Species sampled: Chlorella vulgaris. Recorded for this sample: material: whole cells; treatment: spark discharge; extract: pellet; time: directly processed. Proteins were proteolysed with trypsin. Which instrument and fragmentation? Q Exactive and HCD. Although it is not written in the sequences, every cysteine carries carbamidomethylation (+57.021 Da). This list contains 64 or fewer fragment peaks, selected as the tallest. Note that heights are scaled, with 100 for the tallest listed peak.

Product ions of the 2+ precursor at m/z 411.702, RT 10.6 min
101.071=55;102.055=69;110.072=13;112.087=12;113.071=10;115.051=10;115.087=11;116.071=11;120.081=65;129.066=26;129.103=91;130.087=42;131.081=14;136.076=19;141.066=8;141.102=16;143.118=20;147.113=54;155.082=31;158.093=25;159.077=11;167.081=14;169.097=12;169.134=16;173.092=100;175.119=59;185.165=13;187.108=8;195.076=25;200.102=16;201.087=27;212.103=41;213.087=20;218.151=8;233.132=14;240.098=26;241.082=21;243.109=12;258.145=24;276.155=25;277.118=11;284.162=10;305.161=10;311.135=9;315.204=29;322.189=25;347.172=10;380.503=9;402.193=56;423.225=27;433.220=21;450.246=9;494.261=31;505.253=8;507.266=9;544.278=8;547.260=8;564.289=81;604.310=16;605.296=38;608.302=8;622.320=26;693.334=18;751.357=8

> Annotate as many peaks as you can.
147.113  y1 +K
276.155  y2 +E
423.225  y3 +F
494.261  y4 +A
622.320  y5 +Q
751.357  y6 +E
201.087  b2 +AE
129.103  y1-H2O
130.087  y1-NH3
258.145  y2-H2O
604.310  y5-H2O
605.296  y5-NH3
311.135  b3-H2O
173.092  a2
347.172  int(QAF)
101.071  immonium Q
102.055  immonium E
120.081  immonium F

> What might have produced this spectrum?
AEQAFEK - almost certain

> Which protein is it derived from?
Uncharacterized protein (D9Q98_005815, A0A9D4TWF4), residues 69 to 75.